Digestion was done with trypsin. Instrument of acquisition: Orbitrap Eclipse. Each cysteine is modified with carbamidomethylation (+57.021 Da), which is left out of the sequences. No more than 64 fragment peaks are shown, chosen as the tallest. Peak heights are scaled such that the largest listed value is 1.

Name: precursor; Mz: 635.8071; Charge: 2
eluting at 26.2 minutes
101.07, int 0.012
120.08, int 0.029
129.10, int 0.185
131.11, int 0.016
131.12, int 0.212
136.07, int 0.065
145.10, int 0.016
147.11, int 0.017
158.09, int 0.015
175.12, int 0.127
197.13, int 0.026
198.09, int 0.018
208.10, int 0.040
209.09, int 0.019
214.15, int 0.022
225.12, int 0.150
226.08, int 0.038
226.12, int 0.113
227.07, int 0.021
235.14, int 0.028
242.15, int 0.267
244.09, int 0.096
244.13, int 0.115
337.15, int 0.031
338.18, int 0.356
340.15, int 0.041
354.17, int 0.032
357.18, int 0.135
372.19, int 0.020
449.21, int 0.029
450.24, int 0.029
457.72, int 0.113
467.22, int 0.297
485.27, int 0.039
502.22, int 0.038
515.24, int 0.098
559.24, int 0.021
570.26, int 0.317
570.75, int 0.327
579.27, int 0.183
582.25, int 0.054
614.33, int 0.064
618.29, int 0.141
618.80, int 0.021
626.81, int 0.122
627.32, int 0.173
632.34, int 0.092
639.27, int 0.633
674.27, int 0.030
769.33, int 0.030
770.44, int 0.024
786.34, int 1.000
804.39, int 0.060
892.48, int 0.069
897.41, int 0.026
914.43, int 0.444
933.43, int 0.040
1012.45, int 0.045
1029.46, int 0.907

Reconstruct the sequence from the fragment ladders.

Precursor: m/z 635.8071; charge: 2+; neutral mass: 1269.600 Da.

The y ladder begins at 19.018 (water plus a proton) and is read from the C-terminus:
y1 175.12: +156.10 = R
y2 338.18: +163.06 = Y
y3 467.22: +129.04 = E
y4 582.25: +115.03 = D
y5 639.27: +57.02 = G
y6 786.34: +147.07 = F
y7 914.43: +128.09 = K
y8 1029.46: +115.03 = D
The whole peptide (MH+) lies 241.15 above the last y ion, matching maybe L/I + Q; order not shown

Series: b; read from: N-terminus; start: a proton (1.007):
b2 242.15: +241.14 = maybe L/I + Q; order not shown
b3 357.18: +115.03 = D
b4 485.27: +128.09 = K
b5 632.34: +147.07 = F
b7 804.39: +172.05 = maybe D + G; order not shown
b8 933.43: +129.04 = E
Delta (MH+ - H2O - last b): 319.17 = maybe R + Y; order not shown

Reading, N- to C-terminus: [241.14 Da]DKFGDEYR (unresolved stretches are given as masses).

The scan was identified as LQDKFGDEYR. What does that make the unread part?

241.14 Da is LQ, whose residues add up to 241.143.
The peptide's calculated mass is 1269.599 Da.

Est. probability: 99%
Peak labels:
786.34: y6
1029.46: y8
639.27: y5
914.43: y7
338.18: y2
570.75: y9-NH3^2
570.26: y9-H2O^2
467.22: y3
242.15: b2
579.27: y9^2
225.12: b2-NH3
357.18: b3
175.12: y1
626.81: parent-H2O^2
244.13: internal DK
457.72: y7^2
515.24: y8^2
244.09: internal QD
632.34: b5
136.07: Imm-Y
614.33: b5-H2O
804.39: b7
582.25: y4
340.15: b3-NH3
933.43: b8
485.27: b4
120.08: Imm-F
449.21: y3-H2O
897.41: y7-NH3
214.15: a2
372.19: internal QDK
158.09: y1-NH3
101.07: Imm-Q